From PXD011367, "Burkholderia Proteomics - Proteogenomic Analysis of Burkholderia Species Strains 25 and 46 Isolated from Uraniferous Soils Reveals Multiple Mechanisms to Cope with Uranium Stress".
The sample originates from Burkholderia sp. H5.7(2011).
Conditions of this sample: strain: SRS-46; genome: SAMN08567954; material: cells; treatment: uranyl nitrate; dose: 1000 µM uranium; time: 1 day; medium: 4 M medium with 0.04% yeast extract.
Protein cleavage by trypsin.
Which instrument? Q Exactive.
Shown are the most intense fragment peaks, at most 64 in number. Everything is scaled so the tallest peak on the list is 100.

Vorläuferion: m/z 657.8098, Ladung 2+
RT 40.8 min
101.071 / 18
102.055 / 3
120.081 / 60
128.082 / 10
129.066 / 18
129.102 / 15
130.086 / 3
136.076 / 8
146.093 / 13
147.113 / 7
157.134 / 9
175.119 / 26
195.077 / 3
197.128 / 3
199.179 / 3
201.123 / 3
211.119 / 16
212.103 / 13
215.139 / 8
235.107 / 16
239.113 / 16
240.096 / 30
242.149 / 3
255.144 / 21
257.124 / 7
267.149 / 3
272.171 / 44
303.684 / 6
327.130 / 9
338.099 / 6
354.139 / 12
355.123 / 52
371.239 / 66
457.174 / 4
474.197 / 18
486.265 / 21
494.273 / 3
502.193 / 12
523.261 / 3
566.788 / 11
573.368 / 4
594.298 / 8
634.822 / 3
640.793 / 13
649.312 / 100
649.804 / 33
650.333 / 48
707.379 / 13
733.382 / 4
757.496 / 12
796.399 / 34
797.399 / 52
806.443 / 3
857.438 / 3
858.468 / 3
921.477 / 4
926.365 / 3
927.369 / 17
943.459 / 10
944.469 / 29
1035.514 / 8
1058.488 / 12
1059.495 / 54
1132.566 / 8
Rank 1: QQDFFYDVPR
How sure: secure, 99%
Mods: none | Mass error: +0.8 ppm | Share of listed intensity explained: 43%
Fragment ions: 371.239 (y3); 120.081 (imm F); 355.123 (b3-NH3); 272.171 (y2); 796.399 (y6); 240.096 (b2-NH3); 175.119 (y1); 255.144 (y2-NH3); 486.265 (y4); 101.071 (a1); 239.113 (b2-H2O); 502.193 (b4-NH3); 1058.488 (y8); 354.139 (b3-H2O); 943.459 (y7); 136.076 (imm Y); 257.124 (b2); 926.365 (b7-H2O); 197.128 (internal VP)